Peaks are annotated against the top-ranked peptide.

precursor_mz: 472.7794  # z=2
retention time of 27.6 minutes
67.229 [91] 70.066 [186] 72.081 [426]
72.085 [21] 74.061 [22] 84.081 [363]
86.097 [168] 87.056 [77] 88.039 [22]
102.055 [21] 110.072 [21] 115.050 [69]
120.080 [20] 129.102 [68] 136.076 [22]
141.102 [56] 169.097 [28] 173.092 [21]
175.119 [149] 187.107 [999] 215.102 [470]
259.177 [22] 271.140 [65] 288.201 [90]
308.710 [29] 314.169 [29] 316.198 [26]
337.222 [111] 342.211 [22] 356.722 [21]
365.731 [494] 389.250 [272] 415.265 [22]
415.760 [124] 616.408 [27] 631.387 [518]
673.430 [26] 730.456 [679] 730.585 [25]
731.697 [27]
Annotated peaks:
175.119 y1
288.201 y2
389.250 y3
631.387 y4
316.198 y4²⁺
730.456 y5
365.731 y5²⁺
415.265 y6²⁺
215.102 b2
314.169 b3
356.722 y5-H2O²⁺
88.039 a1
187.107 a2
342.211 internal VK[+114.0429]
72.081 imm(V)
74.061 imm(T)
86.097 imm(L/I)
Candidates:
1. DVVK[+114.0429]TIR (confidence 0.99)
Molecular formula: C40H73N13O13
Precursor mass error: -0.9 ppm
Matched intensity: 74%
Bonds covered: 6 of 6
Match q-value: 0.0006
Observed mass: 943.544 Da

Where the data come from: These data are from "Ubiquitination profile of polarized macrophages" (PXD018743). Source organism: Mus musculus. The sample: material: macrophages; treatment: interleukin-4; extract: K-ε-GG ubiquitin remnant peptide enrichment. The proteins had been digested by trypsin. Tandem mass spectra were obtained on Q Exactive by means of HCD fragmentation.